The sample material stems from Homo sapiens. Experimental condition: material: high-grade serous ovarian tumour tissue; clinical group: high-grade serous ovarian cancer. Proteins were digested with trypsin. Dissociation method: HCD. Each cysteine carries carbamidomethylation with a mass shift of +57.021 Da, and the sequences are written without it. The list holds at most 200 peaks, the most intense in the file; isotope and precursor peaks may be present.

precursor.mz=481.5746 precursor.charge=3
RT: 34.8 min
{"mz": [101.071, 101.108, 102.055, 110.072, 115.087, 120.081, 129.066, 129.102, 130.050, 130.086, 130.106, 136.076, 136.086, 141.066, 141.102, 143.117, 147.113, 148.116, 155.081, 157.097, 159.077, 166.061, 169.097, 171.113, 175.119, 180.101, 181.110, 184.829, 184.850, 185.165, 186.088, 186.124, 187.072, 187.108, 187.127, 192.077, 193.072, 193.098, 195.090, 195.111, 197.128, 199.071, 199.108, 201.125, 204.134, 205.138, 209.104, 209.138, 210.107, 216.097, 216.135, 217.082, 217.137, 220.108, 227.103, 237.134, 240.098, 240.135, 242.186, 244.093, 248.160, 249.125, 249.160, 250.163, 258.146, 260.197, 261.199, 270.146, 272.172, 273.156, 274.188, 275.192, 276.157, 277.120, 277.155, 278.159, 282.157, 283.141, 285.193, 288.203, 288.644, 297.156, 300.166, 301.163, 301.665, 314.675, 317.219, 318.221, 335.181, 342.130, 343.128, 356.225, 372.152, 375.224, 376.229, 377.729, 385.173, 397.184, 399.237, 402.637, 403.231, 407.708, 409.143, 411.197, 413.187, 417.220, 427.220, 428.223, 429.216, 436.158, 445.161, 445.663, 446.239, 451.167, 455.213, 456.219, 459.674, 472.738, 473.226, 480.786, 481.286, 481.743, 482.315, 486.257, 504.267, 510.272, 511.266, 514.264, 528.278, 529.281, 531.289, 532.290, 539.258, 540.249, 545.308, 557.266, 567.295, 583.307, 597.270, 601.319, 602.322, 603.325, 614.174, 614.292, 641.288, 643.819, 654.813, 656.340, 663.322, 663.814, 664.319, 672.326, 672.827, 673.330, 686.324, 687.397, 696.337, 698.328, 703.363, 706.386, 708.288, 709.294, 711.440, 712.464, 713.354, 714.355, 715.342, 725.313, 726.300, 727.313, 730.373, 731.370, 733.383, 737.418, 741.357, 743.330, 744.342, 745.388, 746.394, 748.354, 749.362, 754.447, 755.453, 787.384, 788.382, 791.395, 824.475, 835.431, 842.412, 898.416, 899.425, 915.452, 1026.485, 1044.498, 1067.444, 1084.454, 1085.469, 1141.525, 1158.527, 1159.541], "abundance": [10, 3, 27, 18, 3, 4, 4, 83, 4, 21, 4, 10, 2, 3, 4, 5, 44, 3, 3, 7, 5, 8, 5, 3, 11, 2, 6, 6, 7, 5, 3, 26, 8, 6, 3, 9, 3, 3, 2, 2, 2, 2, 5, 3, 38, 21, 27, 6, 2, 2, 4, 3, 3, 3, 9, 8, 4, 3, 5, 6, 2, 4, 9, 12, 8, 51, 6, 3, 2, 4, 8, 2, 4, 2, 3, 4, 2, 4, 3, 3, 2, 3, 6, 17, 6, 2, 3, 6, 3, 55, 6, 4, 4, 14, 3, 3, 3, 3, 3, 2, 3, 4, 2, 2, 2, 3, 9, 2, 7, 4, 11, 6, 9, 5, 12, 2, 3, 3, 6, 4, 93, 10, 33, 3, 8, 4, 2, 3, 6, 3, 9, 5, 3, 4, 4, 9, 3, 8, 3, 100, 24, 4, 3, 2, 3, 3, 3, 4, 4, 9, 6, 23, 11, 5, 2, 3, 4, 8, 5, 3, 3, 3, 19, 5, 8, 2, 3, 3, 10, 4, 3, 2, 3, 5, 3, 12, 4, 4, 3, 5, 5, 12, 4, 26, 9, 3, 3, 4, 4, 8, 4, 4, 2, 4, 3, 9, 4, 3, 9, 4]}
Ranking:
1) VGKNEQGEPEDLK: confident
Mods: none
Elemental formula: C60H99N17O24
Calculated mass: 1441.7049 Da
Intensity explained: 47%
Protein's organism: Homo sapiens
Order not fixed by the main ion series: none
Labelled peaks: 147.113 is y1, 260.197 is y2, 375.224 is y3, 504.267 is y4, 601.319 is y5, 301.163 is y5^2, 787.384 is y7, 1158.527 is y10, 643.819 is y11^2, 672.326 is y12^2, 157.097 is b2, 285.193 is b3, 399.237 is b4, 528.278 is b5, 656.340 is b6, 713.354 is b7, 130.086 is y1-NH3, 242.186 is y2-H2O, 486.257 is y4-H2O, 583.307 is y5-H2O, 898.416 is y8-NH3, 663.322 is y12-H2O^2, 663.814 is y12-NH3^2, 510.272 is b5-H2O, 696.337 is b7-NH3, 413.187 is b8-NH3^2, 129.102 is a2, 159.077 is int(GE-CO), 186.088 is int(QG), 186.124 is int(GK), 187.072 is int(GE), 199.108 is int(EP-CO), 216.097 is int(NE-CO), 227.103 is int(EP), 244.093 is int(NE), 300.166 is int(GKN), 342.130 is int(PED), 372.152 is int(NEQ), 455.213 is int(PEDL), 101.071 is immonium Q, 101.108 is immonium K, 102.055 is immonium E, 130.106 is a2 13C, 148.116 is y1 13C, 187.127 is int(GK) 13C, 261.199 is y2 13C, 301.665 is y5^2 13C, 376.229 is y3 13C, 456.219 is int(PEDL) 13C, 529.281 is b5 13C, 602.322 is y5 13C, 603.325 is y5 13C2, 664.319 is y12-NH3^2 13C, 672.827 is y12^2 13C, 673.330 is y12^2 13C2, 714.355 is b7 13C, 788.382 is y7 13C, 899.425 is y8-NH3 13C